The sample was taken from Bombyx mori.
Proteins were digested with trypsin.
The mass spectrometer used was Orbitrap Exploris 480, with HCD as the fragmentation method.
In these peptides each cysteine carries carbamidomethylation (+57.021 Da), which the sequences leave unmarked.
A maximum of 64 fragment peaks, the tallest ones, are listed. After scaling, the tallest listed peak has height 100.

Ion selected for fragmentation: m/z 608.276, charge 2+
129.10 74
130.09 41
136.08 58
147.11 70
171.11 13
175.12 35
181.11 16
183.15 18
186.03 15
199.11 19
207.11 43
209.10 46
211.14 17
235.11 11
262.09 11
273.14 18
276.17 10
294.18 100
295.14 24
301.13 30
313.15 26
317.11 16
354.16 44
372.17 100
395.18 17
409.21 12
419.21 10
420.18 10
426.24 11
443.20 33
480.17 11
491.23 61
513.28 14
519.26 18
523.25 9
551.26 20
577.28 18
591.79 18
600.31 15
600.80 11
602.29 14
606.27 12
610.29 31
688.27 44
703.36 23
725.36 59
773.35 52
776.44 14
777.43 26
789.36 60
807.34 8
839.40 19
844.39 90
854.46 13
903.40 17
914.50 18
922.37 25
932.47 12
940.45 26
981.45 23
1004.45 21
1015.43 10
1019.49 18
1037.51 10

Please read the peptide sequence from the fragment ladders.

A precursor at m/z 608.276 with charge 2+ means a neutral mass of 1214.537 Da.

The y-ion series, read from the C-terminus, with a start of 19.018 (water plus a proton):
y1 147.11: +128.09 = K
y2 294.18: +147.07 = F
y3 409.21: +115.03 = D
y4 523.25: +114.04 = N
y5 610.29: +87.04 = S
y6 773.35: +163.06 = Y
y7 844.39: +71.04 = A
y8 981.45: +137.06 = H
The gap from the last y ion to the whole peptide (MH+) is 234.09, which corresponds to a gap, perhaps A + Y, or F + S, or H + P

Series: b; read from: N-terminus; start: a proton (1.007):
b2 235.11: +234.10 = a gap, perhaps A + Y, or F + S, or H + P
b3 372.17: +137.06 = H
b4 443.20: +71.03 = A
b5 606.27: +163.07 = Y
b7 807.34: +201.07 = a gap, perhaps N + S
b8 922.37: +115.03 = D
Between the last b ion and the whole peptide (MH+ - H2O): 275.16 = a gap, perhaps F + K

Sequence with mass gaps: [234.10]HAYSNDFK.

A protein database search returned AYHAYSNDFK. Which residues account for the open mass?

234.10: AY, 234.100 by calculation
Its calculated mass is 1214.536 Da, and the precursor gives 1214.537.

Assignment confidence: 99%
Fragment ions: 147.11 is y1; 294.18 is y2; 409.21 is y3; 523.25 is y4; 610.29 is y5; 773.35 is y6; 844.39 is y7; 981.45 is y8; 491.23 is y8^2; 235.11 is b2; 372.17 is b3; 443.20 is b4; 606.27 is b5; 807.34 is b7; 922.37 is b8; 129.10 is y1-18; 130.09 is y1-17; 276.17 is y2-18; 354.16 is b3-18; 207.11 is a2; 209.10 is HA internal; 273.14 is YH-28 internal; 301.13 is YH internal; 317.11 is SND internal; 136.08 is Imm-Y